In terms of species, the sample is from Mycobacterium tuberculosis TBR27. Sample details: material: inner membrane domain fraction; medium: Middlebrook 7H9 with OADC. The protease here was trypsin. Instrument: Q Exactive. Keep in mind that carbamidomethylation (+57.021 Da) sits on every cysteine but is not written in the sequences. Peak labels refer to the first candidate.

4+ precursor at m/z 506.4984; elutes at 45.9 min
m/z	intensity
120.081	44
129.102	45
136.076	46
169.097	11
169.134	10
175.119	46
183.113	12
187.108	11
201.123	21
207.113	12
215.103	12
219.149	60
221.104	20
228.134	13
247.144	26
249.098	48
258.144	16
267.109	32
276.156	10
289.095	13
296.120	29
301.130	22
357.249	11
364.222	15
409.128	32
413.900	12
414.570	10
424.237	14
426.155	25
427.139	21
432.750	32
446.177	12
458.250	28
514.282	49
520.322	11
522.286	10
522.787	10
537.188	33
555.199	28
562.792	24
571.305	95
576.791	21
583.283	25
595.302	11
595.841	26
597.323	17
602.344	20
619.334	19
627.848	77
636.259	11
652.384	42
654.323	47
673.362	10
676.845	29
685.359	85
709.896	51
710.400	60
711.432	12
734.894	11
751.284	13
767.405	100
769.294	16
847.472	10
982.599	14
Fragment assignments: 175.119 (y1 +R), 458.250 (y3 +PW), 364.222 (y5++ +IR), 432.750 (y6++ +H), 514.282 (y7++ +Y), 571.305 (y8++ +N), 627.848 (y9++ +L), 685.359 (y10++ +D), 734.894 (y11++ +V), 267.109 (b2 +EH), 427.139 (b3 +C), 555.199 (b4 +Q), 769.294 (b6 +VD), 597.323 (y4-NH3), 847.472 (y6-NH3), 424.237 (y6-NH3++), 562.792 (y8-NH3++), 619.334 (y9-NH3++), 676.845 (y10-NH3++), 249.098 (b2-H2O), 409.128 (b3-H2O), 537.188 (b4-H2O), 636.259 (b5-H2O), 751.284 (b6-H2O), 187.108 (int. VD-CO), 215.103 (int. VD), 228.134 (int. QV), 289.095 (int. CQ), 301.130 (int. YH), 426.155 (int. HCQ), 136.076 (imm Y)
Sequence: EHCQVDLNYHIRPWR
Est. probability: 0.99
Modifications: only the fixed ones; Theoretical neutral mass: 2021.9642 Da; Explained intensity: 53%; Backbone bonds with an ion: 11 of 14; Organism: Mycobacterium tuberculosis; Order taken from the database: E1-H2, I11-R12, P13-W14